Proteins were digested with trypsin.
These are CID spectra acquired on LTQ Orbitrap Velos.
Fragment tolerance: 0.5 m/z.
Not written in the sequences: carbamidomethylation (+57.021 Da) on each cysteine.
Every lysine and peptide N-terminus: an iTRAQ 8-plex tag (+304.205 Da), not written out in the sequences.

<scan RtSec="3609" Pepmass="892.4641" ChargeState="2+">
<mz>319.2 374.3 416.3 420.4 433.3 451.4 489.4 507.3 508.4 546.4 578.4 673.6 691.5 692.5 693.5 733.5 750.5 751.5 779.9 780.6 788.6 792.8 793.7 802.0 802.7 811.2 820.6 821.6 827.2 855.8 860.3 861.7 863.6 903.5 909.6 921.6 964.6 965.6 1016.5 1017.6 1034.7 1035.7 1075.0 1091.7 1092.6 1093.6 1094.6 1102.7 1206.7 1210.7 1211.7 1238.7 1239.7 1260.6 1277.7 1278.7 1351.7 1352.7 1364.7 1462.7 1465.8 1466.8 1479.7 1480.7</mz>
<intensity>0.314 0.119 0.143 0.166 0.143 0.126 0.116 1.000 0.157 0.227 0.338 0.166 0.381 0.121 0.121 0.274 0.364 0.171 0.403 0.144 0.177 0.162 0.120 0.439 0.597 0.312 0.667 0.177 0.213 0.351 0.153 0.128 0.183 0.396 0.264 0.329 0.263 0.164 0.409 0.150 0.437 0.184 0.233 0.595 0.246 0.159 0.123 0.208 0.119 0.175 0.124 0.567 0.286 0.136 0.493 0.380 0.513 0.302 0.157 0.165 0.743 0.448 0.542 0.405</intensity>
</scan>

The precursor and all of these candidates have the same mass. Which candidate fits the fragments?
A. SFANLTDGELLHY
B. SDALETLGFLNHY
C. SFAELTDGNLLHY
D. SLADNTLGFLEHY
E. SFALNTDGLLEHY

B, which is SDALETLGFLNHY. b and y ion matches: 5 for A, 21 for B, 6 for C, 5 for D and 3 for E.

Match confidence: almost certain
Ions assigned: 319.2 y2, 416.3 y3-NH3, 433.3 y3, 489.4 b2-H2O, 507.3 b2, 508.4 b2 13C, 546.4 y4, 578.4 b3, 691.5 b4, 692.5 b4 13C, 693.5 y5, 750.5 y6, 751.5 y6 13C, 802.0 b12 2+, 820.6 b5, 821.6 b5 13C, 863.6 y7, 921.6 b6, 964.6 y8, 965.6 y8 13C, 1034.7 b7, 1035.7 b7 13C, 1091.7 b8, 1092.6 b8 13C, 1093.6 y9, 1094.6 y9 13C, 1206.7 y10, 1210.7 a9, 1238.7 b9, 1239.7 b9 13C, 1277.7 y11, 1278.7 y11 13C, 1351.7 b10, 1352.7 b10 13C, 1465.8 b11, 1466.8 b11 13C